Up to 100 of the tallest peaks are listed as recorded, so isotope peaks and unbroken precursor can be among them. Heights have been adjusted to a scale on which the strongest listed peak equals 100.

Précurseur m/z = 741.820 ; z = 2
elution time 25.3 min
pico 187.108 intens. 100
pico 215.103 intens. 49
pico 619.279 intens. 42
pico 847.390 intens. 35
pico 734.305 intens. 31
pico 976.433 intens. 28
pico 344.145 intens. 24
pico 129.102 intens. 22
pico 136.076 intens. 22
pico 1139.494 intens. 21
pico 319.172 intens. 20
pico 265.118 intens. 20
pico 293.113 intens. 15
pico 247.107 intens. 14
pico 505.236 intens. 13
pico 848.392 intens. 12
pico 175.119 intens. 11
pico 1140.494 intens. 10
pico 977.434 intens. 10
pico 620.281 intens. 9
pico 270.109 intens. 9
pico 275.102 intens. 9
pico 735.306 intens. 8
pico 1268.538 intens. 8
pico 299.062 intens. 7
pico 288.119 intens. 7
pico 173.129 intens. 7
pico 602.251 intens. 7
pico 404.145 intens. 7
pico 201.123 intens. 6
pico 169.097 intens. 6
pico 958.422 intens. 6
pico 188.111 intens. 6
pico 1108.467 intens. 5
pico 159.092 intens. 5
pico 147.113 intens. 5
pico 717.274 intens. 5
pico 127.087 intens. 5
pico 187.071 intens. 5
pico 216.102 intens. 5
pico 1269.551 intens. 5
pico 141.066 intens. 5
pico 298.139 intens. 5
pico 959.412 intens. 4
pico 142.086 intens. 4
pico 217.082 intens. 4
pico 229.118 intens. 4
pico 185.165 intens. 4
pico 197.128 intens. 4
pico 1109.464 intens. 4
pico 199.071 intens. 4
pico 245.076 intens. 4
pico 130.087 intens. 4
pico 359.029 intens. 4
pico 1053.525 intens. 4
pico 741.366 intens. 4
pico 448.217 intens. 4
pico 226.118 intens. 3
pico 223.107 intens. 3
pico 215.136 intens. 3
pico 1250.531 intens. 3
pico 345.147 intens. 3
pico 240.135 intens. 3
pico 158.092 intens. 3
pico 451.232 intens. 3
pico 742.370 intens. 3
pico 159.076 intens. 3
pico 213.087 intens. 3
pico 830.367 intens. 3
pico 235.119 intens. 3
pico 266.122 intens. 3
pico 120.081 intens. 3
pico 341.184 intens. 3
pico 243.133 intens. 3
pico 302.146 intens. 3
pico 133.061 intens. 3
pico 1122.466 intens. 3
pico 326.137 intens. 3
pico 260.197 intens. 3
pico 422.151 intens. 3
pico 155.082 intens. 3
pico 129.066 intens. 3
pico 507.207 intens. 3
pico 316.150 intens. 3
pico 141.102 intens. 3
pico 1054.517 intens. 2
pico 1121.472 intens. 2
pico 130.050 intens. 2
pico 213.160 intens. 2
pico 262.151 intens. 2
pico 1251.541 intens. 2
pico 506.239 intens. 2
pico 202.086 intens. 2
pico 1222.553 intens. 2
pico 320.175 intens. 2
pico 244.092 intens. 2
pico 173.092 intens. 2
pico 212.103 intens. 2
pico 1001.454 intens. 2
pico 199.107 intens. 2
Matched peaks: [(175.119, "y1+ +R"), (262.151, "y2+ +S"), (319.172, "y3+ +G"), (448.217, "y4+ +E"), (505.236, "y5+ +G"), (619.279, "y6+ +N"), (734.305, "y7+ +D"), (847.390, "y8+ +L"), (976.433, "y9+ +E"), (1139.494, "y10+ +Y"), (1268.538, "y11+ +E"), (215.103, "b2+ +DV"), (344.145, "b3+ +E"), (507.207, "b4+ +Y"), (158.092, "y1-NH3+"), (302.146, "y3-NH3+"), (602.251, "y6-NH3+"), (717.274, "y7-NH3+"), (830.367, "y8-NH3+"), (958.422, "y9-H2O+"), (959.412, "y9-NH3+"), (1122.466, "y10-NH3+"), (1250.531, "y11-H2O+"), (326.137, "b3-H2O+"), (187.108, "a2+"), (316.150, "a3+"), (159.076, "int(GE-CO)"), (187.071, "int(GE)"), (201.123, "int(VE-CO)"), (229.118, "int(VE)"), (243.133, "int(EL)"), (244.092, "int(GEG)"), (265.118, "int(EY-CO)"), (275.102, "int(EY-H2O)"), (293.113, "int(EY)"), (136.076, "immonium Y"), (188.111, "a2+ iso1"), (266.122, "int(EY-CO) iso1"), (320.175, "y3+ iso1"), (345.147, "b3+ iso1"), (506.239, "y5+ iso1"), (620.281, "y6+ iso1"), (735.306, "y7+ iso1"), (848.392, "y8+ iso1"), (977.434, "y9+ iso1"), (1140.494, "y10+ iso1"), (1251.541, "y11-H2O+ iso1"), (1269.551, "y11+ iso1")]
Top hit: DVEYELDNGEGSR [high]
Modifications: none | Monoisotopic mass: 1481.6270 Da | Share of listed intensity explained: 72% | Cleavages seen: 11 of 12 | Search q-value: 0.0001 | Peptide ends: one end was not made by the enzyme

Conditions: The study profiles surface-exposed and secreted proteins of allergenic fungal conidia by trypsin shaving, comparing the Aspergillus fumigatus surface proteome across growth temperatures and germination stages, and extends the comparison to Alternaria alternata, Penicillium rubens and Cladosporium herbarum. Experimental condition: organism: Alternaria alternata; material: resting conidia. Enzyme used for proteolysis: trypsin. These spectra were measured on Q Exactive.